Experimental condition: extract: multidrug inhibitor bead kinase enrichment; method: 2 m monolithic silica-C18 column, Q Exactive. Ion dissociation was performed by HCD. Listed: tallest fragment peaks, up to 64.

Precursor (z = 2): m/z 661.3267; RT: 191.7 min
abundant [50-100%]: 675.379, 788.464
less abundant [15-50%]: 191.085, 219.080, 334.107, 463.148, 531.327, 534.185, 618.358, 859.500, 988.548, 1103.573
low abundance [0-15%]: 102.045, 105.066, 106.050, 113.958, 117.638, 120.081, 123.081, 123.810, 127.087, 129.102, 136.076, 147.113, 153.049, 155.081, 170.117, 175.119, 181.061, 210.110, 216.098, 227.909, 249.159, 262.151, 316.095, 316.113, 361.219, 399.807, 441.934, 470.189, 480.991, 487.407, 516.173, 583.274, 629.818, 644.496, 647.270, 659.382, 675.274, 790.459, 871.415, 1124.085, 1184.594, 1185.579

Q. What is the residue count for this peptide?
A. Number of residues: 13.

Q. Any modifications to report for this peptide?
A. Yes. Present: oxidation on M1.

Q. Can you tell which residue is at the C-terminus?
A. Arginine, i.e. R.

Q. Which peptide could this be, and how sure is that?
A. M(ox)ADEALGSGLVSR (prob. 99%)

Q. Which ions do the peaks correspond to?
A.
  155.081 b2-CH4SO
  175.119 y1
  191.085 a2
  219.080 b2
  262.151 y2
  316.095 b3-H2O
  316.113 int ADE
  334.107 b3
  361.219 y3
  463.148 b4
  470.189 b5-CH4SO
  516.173 b5-H2O
  531.327 y5
  534.185 b5
  583.274 b6-CH4SO
  618.358 y6
  647.270 b6
  675.379 y7
  788.464 y8
  859.500 y9
  988.548 y10
  1103.573 y11